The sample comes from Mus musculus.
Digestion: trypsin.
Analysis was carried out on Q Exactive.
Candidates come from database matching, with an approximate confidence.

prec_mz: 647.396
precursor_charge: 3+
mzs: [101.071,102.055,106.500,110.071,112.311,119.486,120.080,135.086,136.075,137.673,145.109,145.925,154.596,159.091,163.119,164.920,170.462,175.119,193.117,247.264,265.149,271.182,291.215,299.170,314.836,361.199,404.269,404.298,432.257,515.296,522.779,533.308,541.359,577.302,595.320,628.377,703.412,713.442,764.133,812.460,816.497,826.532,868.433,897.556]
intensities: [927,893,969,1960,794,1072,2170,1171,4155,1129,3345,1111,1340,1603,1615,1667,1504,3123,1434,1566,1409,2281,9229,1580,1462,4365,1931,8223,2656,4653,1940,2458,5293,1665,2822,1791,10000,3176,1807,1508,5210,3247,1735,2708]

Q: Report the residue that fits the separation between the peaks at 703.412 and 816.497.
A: Delta = 113.085; match: leucine or isoleucine (L/I) (residue mass 113.084).

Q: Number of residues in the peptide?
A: The peptide has 16 residues.

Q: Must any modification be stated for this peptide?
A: Yes. To be listed: an iTRAQ 4-plex tag on the N-terminus and an iTRAQ 4-plex tag on K16.

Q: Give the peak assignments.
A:
703.412,b6
291.215,y1
404.298,y2
541.359,y3
816.497,b7
515.296,b4-H2O
145.109,tag ion
826.532,y6
713.442,y5
897.556,y7
432.257,b3
533.308,b4
271.182,y3^2+
110.071,imm H
404.269,a3
628.377,b5-H2O
299.170,internal VQA
101.071,imm Q

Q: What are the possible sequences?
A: {"[iTRAQ4plex]-STVTIGLVQALTAHLK[iTRAQ4plex]": "99%"}